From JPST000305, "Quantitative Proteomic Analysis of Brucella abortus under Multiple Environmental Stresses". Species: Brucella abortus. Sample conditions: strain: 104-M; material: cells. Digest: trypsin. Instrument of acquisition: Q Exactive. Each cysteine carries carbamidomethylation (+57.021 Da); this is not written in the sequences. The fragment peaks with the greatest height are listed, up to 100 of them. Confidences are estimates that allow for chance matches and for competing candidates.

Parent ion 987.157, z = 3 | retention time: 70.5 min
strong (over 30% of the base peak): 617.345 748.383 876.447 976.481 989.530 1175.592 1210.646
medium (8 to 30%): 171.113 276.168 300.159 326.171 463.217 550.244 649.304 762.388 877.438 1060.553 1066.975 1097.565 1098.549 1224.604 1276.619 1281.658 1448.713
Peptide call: LGEYLGVEHVIACANGTDALQMPLMTR
Est. probability: 0.99
PTMs: only the fixed ones; Molecular formula: C127H207N35O40S3; Calculated mass: 2958.4402 Da; Explained intensity: 73%; Source protein: DegT/DnrJ/EryC1/StrS family protein (BruAb1_1588, Q57BS1); Taxon: Brucella abortus
Peak annotations: 276.168 y2+ +TR, 617.345 y5+ +PLM, 748.383 y6+ +M, 876.447 y7+ +Q, 989.530 y8+ +L, 1060.553 y9+ +A, 1175.592 y10+ +D, 1276.619 y11+ +T, 171.113 b2+ +LG, 300.159 b3+ +E, 463.217 b4+ +Y, 1097.565 b10+, 1210.646 b11+ +I